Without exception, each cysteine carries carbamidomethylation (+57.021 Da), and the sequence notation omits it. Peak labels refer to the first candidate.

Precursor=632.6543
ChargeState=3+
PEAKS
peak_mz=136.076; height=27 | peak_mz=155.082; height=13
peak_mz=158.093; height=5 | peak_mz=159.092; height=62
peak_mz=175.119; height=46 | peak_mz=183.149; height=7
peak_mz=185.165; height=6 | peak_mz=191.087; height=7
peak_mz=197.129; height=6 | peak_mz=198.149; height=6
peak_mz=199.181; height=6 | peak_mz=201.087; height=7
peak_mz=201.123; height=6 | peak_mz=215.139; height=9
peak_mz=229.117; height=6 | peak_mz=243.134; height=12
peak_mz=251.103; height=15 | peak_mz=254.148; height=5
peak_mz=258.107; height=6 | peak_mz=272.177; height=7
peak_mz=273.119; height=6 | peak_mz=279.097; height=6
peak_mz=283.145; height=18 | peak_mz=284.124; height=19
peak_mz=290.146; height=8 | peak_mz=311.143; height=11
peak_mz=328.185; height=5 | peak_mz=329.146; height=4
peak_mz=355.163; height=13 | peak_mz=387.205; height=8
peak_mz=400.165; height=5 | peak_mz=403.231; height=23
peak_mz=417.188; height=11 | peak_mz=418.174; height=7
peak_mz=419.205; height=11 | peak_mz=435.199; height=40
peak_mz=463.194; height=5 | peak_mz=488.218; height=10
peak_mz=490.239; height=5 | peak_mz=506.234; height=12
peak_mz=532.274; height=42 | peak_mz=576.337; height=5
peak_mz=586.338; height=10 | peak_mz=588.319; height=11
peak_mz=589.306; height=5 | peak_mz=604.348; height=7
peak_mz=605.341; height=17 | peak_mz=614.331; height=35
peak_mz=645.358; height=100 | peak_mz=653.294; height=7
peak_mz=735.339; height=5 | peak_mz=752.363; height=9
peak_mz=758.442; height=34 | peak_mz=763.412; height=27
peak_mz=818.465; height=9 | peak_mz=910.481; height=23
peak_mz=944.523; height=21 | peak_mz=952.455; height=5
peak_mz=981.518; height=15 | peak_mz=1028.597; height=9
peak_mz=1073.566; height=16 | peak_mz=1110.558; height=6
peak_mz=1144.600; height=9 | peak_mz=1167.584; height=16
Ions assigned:
* 175.119 = y1
* 290.146 = y2
* 403.231 = y3
* 532.274 = y4
* 645.358 = y5
* 758.442 = y6
* 944.523 = y7
* 1073.566 = y8
* 1144.600 = y9
* 311.143 = b2
* 653.294 = b5
* 752.363 = b6
* 158.093 = y1-NH3
* 273.119 = y2-NH3
* 735.339 = b6-NH3
* 283.145 = a2
* 201.087 = int(AE)
* 201.123 = int(LD-CO)
* 215.139 = int(LE-CO)
* 229.117 = int(LD)
* 243.134 = int(LE)
* 329.146 = int(DNV)
* 136.076 = Imm-Y
* 159.092 = Imm-W
Interpretation: YFLDNVAEWILELDR, secure, 99%
Elemental formula: C89H130N20O26
Share of listed intensity explained: 53%
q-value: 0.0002
Species: Streptomyces rimosus
Measured neutral mass: 1894.941 Da
Order not fixed by the main ion series: Y1-F2, L3-N5

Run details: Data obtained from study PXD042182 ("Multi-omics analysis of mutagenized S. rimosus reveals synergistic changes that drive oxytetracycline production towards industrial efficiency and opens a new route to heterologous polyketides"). The analysed material came from Streptomyces rimosus subsp. rimosus. The sample: material: cells. The protease used was trypsin. Spectra were acquired on Q Exactive HF. Multiply charged fragments may be listed at their singly charged m/z, since the data were charge-deconvoluted.